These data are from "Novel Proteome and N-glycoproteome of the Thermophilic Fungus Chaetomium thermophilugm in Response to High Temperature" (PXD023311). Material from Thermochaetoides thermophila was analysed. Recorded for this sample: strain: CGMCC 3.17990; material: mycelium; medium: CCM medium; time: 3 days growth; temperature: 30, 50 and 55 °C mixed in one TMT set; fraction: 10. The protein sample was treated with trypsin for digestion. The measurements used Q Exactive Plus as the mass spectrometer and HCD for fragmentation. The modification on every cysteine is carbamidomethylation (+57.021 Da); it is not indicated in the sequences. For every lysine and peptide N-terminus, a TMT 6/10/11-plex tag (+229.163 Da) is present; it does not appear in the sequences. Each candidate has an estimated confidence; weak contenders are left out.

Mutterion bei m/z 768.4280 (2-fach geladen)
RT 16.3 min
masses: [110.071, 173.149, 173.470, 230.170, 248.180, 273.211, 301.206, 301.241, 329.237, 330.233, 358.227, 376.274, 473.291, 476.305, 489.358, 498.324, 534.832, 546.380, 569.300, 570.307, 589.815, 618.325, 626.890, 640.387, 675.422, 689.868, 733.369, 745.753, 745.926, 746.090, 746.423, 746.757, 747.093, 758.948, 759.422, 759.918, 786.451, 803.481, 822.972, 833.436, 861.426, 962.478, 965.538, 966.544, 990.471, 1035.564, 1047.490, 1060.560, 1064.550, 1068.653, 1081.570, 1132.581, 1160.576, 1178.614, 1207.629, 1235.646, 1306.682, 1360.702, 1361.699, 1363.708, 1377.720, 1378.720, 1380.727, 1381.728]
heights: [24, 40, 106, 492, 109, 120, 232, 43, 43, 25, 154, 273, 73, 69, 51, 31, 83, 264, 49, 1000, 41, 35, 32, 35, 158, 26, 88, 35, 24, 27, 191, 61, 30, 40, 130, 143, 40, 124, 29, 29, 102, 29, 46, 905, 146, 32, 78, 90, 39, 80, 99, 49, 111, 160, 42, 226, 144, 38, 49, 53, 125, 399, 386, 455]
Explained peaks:
- b4, 570.31
- y6, 966.54
- cleaved tag, 230.17
- y1, 376.27
- y3, 546.38
- b1, 301.21
- y9, 1235.65
- y8, 1178.61
- y4, 675.42
- b2, 358.23
- b7, 990.47
- parent-NH3²⁺, 759.92
- parent-H2O²⁺, 759.42
- y5, 803.48
- a1, 273.21
- b9, 1160.58
- b6, 861.43
- y7, 1081.57
- b5, 733.37
- b8, 1047.49
- y2, 489.36
- a9, 1132.58
- y8²⁺, 589.82
- y5-NH3, 786.45
- y7-NH3, 1064.55
- y9²⁺, 618.33
- a6, 833.44
- a7, 962.48
- a2, 330.23
Assignment: AGPN[Deamidated]YQEGLK (0.99)
Modifications: deamidation on N4
Molecular formula: C63[13C]8H112N14[15N]2O21
Calculated monoisotopic mass: 1534.8397 Da
Precursor mass error: +1.1 ppm
Intensity explained: 63%
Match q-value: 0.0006
Neutral mass: 1534.841 Da
Residues the ladder does not order: none